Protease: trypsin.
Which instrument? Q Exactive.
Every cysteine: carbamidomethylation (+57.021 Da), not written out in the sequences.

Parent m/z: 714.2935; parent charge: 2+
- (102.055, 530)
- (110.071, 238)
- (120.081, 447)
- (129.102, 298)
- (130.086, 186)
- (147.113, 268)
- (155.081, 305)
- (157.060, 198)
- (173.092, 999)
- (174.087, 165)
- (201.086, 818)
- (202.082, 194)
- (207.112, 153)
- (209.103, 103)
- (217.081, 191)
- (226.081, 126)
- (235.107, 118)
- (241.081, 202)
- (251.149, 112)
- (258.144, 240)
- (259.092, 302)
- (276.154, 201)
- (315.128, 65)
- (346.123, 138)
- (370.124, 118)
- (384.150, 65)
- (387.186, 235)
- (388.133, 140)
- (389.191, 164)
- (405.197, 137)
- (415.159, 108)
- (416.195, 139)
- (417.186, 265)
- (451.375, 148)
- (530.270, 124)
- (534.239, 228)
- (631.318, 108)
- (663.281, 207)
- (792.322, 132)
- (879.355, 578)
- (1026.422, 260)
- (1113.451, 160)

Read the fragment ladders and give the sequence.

Charge 2+ and m/z 714.2935 put the neutral mass of the precursor at 1426.572 Da.

Series: y; read from: C-terminus; start: water plus a proton (19.018):
y1 147.113: +128.095 = K
y2 276.154: +129.041 = E
y3 405.197: +129.043 = E
y4 534.239: +129.042 = E
y5 663.281: +129.042 = E
y6 792.322: +129.041 = E
y7 879.355: +87.033 = S
y8 1026.422: +147.067 = F
y9 1113.451: +87.029 = S
Going from the last y ion to the whole peptide (MH+): 314.13 = perhaps Q + W (order unknown)

b ladder, read from the N-terminal end, beginning with a proton (1.007):
b2 201.086: +200.079 = perhaps A + E (order unknown)
b3 315.128: +114.042 = N

These steps get as far as [200.079]NSFSEEEEEK, leaving the gaps open.

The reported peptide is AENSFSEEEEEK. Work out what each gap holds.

- AE: calculated 200.080, observed 200.079
Peptide mass: 1426.574 Da (calculated).

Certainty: 0.99
Fragment annotation: 102.06: imm(E) | 120.08: imm(F) | 129.10: y1-18 | 130.09: y1-17 | 147.11: y1 | 173.09: a2 | 174.09: internal NS-28 | 201.09: b2 | 202.08: internal NS | 207.11: internal SF-28 | 217.08: internal SE | 235.11: internal SF | 241.08: internal EE-18 | 258.14: y2-18 | 259.09: internal EE | 276.15: y2 | 315.13: b3 | 346.12: internal SEE | 370.12: internal EEE-18 | 384.15: b4-18 | 387.19: y3-18 | 388.13: internal EEE | 405.20: y3 | 534.24: y4 | 663.28: y5 | 792.32: y6 | 879.36: y7 | 1026.42: y8 | 1113.45: y9